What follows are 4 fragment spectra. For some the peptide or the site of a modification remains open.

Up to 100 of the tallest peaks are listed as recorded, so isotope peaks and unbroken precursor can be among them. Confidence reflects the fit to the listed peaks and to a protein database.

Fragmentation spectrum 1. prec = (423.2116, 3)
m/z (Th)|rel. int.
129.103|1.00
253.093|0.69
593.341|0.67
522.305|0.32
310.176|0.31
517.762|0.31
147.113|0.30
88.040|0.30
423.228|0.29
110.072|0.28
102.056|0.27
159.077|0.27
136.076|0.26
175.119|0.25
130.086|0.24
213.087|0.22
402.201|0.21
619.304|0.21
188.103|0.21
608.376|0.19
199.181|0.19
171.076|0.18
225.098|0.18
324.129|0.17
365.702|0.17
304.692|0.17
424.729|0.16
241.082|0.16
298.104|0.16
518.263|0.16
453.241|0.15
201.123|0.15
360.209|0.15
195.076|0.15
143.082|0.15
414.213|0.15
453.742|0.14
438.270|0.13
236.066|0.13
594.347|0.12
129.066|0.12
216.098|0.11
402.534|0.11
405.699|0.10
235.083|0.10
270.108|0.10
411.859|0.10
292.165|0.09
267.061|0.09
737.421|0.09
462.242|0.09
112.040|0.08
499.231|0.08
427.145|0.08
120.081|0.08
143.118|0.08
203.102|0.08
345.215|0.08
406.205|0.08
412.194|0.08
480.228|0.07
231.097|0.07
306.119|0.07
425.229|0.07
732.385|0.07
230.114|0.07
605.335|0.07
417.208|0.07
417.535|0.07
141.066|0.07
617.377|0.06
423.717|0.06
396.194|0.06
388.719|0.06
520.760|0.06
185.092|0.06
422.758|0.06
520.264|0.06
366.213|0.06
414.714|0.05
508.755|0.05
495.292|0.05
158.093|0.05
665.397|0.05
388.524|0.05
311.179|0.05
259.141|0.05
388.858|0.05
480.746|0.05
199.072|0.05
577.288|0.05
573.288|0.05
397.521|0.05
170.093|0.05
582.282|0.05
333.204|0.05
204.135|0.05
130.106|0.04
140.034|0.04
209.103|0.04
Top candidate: NTEE[Carbamidomethyl]EGLKYK
Reliability: tentative, 55%
Alternatives: NTEEEGLK[Carbamidomethyl]YK [speculative, 10%]
Peak annotations (best match):
y1-H2O	129.103
y2	310.176
y8-H2O++	517.762
y1	147.113
Imm-E	102.056
Imm-Y	136.076
y1-NH3	130.086
a2	188.103
y5	608.376
y5++	304.692
y8-H2O++ 13C	518.263
y7-H2O++	453.241
y6-H2O++	360.209
y7-H2O++ 13C	453.742
y3	438.270
b2	216.098
y2-H2O	292.165
y6	737.421
y7++	462.242
precursor-H2O+++	417.208
precursor-NH3+++	417.535
y2 13C	311.179
b2-NH3	199.072
y9++	577.288
y1-H2O 13C	130.106

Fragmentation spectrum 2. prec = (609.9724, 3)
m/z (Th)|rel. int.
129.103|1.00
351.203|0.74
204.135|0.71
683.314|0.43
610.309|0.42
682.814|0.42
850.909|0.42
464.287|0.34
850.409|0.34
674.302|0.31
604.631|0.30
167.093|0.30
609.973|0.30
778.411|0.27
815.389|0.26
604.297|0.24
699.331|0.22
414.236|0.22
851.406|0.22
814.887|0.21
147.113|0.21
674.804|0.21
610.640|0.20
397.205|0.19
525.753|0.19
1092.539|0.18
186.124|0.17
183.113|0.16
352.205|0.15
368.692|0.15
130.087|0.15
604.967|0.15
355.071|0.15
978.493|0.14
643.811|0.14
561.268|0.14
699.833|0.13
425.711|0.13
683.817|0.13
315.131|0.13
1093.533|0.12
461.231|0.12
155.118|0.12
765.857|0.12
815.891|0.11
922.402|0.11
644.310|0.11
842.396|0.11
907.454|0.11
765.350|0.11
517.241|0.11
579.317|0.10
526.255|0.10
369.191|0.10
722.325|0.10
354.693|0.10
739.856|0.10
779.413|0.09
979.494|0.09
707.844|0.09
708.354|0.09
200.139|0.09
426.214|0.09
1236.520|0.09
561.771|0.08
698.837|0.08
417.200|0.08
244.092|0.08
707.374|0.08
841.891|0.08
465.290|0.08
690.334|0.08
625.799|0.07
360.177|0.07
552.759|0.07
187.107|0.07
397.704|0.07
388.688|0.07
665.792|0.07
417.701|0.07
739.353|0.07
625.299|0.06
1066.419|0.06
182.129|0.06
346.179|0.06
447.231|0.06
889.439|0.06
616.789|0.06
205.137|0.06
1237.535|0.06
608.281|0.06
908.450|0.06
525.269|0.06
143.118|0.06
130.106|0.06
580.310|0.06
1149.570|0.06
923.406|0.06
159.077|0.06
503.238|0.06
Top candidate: KAVDQH[Carbamidomethyl]NAEAQDIFGK
Reliability: fair, 75%
Alternatives: none
Peak annotations:
y1-H2O	129.103
y3	351.203
y2	204.135
b12++ 13C	683.314
precursor+++ 13C	610.309
b12++	682.814
y4	464.287
b7	850.409
b12-NH3++	674.302
precursor-NH3+++ 13C	604.631
precursor+++	609.973
y7	778.411
y14++ 13C	815.389
precursor-NH3+++	604.297
y12-NH3++	699.331
b4	414.236
b7 13C	851.406
y14++	814.887
y1	147.113
b12-NH3++ 13C	674.804
precursor+++ 13C2	610.640
b4-NH3	397.205
b9++	525.753
y10	1092.539
y2-H2O	186.124
b2-NH3	183.113
y3 13C	352.205
b6++	368.692
y1-NH3	130.087
precursor-NH3+++ 13C2	604.967
y9	978.493
y11++	643.811
b10++	561.268
y12-NH3++ 13C	699.833
b7++	425.711
b12++ 13C2	683.817
int(NAE)	315.131
y10 13C	1093.533
b8++	461.231
y13++ 13C	765.857
y14++ 13C2	815.891
y11++ 13C	644.310
y15-NH3++ 13C	842.396
y8	907.454
y13++	765.350
b9-NH3++	517.241
y5	579.317
b9++ 13C	526.255
b6++ 13C	369.191
b13++ 13C	739.856
y7 13C	779.413
y9 13C	979.494
y12++	707.844
b2	200.139
b7++ 13C	426.214
b10++ 13C	561.771
y12-H2O++	698.837
b7-NH3++	417.200
int(DQ)	244.092
y6	707.374
y15-NH3++	841.891
y4 13C	465.290
b11++ 13C	625.799
b6-NH3++	360.177
b10-NH3++	552.759
y2-NH3	187.107
b7-NH3++ 13C	417.701
b13++	739.353
b11++	625.299
b2-H2O	182.129
y8-H2O	889.439
b11-NH3++	616.789
y2 13C	205.137
y8 13C	908.450
b5-NH3	525.269
y1-H2O 13C	130.106

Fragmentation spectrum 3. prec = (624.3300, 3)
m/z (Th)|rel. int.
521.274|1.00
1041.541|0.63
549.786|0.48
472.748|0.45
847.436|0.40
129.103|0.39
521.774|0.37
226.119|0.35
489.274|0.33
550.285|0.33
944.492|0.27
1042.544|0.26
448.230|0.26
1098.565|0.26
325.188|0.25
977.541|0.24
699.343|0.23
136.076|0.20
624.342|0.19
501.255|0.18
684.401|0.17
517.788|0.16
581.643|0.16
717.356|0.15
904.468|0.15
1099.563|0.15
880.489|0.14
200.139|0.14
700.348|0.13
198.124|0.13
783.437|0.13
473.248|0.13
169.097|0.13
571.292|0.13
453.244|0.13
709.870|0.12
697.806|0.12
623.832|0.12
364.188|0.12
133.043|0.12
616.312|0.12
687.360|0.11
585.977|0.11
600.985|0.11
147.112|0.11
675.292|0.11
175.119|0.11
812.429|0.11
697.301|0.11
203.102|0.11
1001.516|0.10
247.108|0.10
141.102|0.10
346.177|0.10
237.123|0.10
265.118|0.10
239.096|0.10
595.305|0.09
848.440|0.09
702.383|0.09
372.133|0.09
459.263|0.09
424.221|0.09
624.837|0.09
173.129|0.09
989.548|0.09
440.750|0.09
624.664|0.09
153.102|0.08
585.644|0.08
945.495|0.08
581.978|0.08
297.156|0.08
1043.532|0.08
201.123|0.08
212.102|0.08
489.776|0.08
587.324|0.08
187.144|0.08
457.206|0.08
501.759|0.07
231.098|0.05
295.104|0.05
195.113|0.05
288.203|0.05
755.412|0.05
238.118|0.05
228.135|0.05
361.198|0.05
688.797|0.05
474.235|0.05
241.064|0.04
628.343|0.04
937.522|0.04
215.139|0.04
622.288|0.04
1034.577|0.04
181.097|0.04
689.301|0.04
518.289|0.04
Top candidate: [Carbamidomethyl]-APQVYTIPPPKEQM[Oxidation]AK
Reliability: fair, 70%
Alternatives: none
Peak annotations:
y9++	521.274
y9	1041.541
y8++	472.748
y7	847.436
y1-H2O	129.103
y9++ 13C	521.774
b2	226.119
y9-CH4SO++	489.274
y8	944.492
y9 13C	1042.544
int(PQV)	325.188
y9-CH4SO	977.541
b6-H2O	699.343
Imm-Y	136.076
y15+++	581.643
b6	717.356
y8-CH4SO	880.489
y2-H2O	200.139
b6-H2O 13C	700.348
a2	198.124
y7-CH4SO	783.437
y8++ 13C	473.248
b4	453.244
y12++	709.870
int(VYT)	364.188
b5	616.312
y1	147.112
b7-H2O	812.429
int(VYT-H2O)	346.177
y7 13C	848.440
int(PQVYTI)	702.383
y7++	424.221
y8-CH4SO++	440.750
y8 13C	945.495
y15+++ 13C	581.978
y2-NH3	201.123
y9-CH4SO++ 13C	489.776
y11++	628.343
y5	622.288

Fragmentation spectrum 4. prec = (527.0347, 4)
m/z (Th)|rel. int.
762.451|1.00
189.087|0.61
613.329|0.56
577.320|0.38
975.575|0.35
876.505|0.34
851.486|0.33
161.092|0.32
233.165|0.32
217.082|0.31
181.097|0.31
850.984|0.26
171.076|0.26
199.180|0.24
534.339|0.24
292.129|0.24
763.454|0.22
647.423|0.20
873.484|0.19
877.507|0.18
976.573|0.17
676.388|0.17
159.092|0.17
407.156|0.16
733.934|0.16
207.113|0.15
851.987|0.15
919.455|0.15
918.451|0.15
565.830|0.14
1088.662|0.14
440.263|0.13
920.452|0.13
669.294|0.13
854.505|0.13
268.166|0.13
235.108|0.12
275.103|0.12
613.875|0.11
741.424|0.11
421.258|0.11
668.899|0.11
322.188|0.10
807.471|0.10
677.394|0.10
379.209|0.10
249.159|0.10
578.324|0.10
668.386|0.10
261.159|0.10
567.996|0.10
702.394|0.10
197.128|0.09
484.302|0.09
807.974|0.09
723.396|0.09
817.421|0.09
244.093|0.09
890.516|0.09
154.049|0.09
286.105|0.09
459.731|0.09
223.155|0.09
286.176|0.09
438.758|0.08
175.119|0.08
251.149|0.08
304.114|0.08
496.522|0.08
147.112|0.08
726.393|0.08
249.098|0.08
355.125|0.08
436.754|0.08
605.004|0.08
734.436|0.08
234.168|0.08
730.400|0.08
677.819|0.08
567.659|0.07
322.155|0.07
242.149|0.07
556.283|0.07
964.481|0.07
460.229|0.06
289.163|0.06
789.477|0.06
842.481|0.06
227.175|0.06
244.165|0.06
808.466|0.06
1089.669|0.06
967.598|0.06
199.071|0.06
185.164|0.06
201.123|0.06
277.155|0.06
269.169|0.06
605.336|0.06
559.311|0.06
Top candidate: STSESFIQHIVSLVHH[Carbamidomethyl]VK
Reliability: fair, 70%
Alternatives: none
Peak annotations:
b2	189.087
y4	577.320
y8	975.575
y7	876.505
y14++ 13C	851.486
a2	161.092
y14++	850.984
b2-H2O	171.076
y7 13C	877.507
y8 13C	976.573
y5	676.388
y12++	733.934
y14++ 13C2	851.987
y9	1088.662
y3	440.263
y13++	807.471
y5 13C	677.394
int(IQH)	379.209
y4 13C	578.324
y11-H2O++	668.386
y14+++ 13C	567.996
y13++ 13C	807.974
int(SES-H2O)	286.105
y7++	438.758
int(SES)	304.114
y1	147.112
y12++ 13C	734.436
y14+++	567.659
y4++	289.163
y6	789.477
y14-NH3++	842.481
y9 13C	1089.669
y4-H2O	559.311

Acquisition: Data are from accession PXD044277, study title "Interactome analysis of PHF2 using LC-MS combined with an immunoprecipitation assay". Source organism: Homo sapiens. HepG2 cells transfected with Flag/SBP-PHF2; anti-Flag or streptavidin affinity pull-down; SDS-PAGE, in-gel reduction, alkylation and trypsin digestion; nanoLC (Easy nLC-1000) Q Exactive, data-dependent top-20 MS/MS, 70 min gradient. The sample: strain: HepG2; material: cells; genotype: overexpression of Flag/SBP-tagged PHF2; extract: anti-Flag affinity pull-down; treatment: bait: Flag/SBP-PHF2. Protein digestion was performed with trypsin. Tandem mass spectra were obtained on Q Exactive by means of HCD fragmentation.